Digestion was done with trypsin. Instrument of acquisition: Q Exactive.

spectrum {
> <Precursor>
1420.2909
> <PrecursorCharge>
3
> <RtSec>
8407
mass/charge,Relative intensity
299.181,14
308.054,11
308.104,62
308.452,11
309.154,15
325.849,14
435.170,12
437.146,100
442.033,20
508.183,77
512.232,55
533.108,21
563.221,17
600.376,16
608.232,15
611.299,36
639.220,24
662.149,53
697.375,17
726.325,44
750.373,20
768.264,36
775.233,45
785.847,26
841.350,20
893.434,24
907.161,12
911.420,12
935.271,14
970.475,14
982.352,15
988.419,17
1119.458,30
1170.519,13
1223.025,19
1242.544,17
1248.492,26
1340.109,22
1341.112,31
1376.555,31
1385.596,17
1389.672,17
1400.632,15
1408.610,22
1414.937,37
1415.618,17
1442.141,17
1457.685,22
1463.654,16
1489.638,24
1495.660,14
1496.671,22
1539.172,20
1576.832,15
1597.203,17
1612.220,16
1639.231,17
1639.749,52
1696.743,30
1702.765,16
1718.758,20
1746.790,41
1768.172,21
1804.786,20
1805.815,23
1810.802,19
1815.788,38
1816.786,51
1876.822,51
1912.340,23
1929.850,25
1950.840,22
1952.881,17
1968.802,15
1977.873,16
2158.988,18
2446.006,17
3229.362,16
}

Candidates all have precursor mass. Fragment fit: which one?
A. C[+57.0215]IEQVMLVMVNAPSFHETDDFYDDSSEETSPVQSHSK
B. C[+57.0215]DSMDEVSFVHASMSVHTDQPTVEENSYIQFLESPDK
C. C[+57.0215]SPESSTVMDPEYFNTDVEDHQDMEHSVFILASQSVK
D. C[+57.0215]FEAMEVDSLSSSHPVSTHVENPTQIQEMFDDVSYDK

D, that is, C[+57.0215]FEAMEVDSLSSSHPVSTHVENPTQIQEMFDDVSYDK. The matched b and y ions number 0 for A, 1 for B, 0 for C and 26 for D.

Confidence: 99%
Peak assignments: b2 at 308.104; b3 at 437.146; b4 at 508.183; y4 at 512.232; y5 at 611.299; b5 at 639.220; y6 at 726.325; b6 at 768.264; y7 at 841.350; b8 at 982.352; y8 at 988.419; y9 at 1119.458; y10 at 1248.492; y23(2+) at 1340.109; y11 at 1376.555; b25(2+) at 1385.596; b26(2+) at 1442.141; y12 at 1489.638; y26(2+) at 1495.660; y27(2+) at 1539.172; y29(2+) at 1639.231; y30(2+) at 1696.743; y14 at 1718.758; y32(2+) at 1810.802; y15 at 1815.788; y15 M+1 at 1816.786; y16 at 1929.850